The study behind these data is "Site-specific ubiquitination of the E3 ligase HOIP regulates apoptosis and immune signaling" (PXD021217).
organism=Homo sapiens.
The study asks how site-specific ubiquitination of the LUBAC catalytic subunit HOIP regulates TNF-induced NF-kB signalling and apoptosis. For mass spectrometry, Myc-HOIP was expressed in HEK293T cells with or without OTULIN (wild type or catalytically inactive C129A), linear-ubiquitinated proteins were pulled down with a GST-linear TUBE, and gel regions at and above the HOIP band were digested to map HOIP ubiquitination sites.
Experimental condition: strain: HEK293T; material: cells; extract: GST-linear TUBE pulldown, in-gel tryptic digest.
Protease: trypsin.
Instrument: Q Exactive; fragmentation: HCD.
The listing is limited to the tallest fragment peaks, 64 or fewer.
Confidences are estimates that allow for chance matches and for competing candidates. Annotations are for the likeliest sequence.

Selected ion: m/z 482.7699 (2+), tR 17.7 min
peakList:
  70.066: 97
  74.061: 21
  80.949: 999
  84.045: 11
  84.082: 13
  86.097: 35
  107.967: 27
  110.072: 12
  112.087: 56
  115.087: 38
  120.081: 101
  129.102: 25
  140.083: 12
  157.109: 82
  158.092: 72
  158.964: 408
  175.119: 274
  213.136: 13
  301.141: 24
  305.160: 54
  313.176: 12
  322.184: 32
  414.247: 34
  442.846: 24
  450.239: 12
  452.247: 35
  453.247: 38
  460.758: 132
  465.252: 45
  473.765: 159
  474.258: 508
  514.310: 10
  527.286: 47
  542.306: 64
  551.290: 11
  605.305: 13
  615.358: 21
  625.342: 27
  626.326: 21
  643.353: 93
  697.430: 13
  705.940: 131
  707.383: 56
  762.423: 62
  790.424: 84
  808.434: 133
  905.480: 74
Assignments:
* 175.119 = y1+
* 322.184 = y2+
* 551.290 = y4+
* 707.383 = y6+
* 808.434 = y7+
* 414.247 = b4+
* 542.306 = b5+
* 643.353 = b6+
* 790.424 = b7+
* 157.109 = y1-H2O+
* 158.092 = y1-NH3+
* 305.160 = y2-NH3+
* 625.342 = b6-H2O+
* 626.326 = b6-NH3+
* 313.176 = b6-H2O++
* 514.310 = a5+
* 615.358 = a6+
* 762.423 = a7+
* 473.765 = p-H2O++
* 474.258 = p-NH3++
* 74.061 = Imm-T
* 84.045 = Imm-Q-NH3
* 112.087 = Imm-R-NH3
* 120.081 = Imm-F
Best hit: RTGVQTFR (prob. 99%)
Modifications: none | Molecular formula: C41H69N15O12 | Error: +0.2 ppm | Share of listed intensity explained: 47% | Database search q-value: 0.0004 | Protein: Coatomer subunit alpha (COPA, P53621) | Protein positions: 281-288 | Protein's organism: Homo sapiens | Precursor neutral mass: 963.525 Da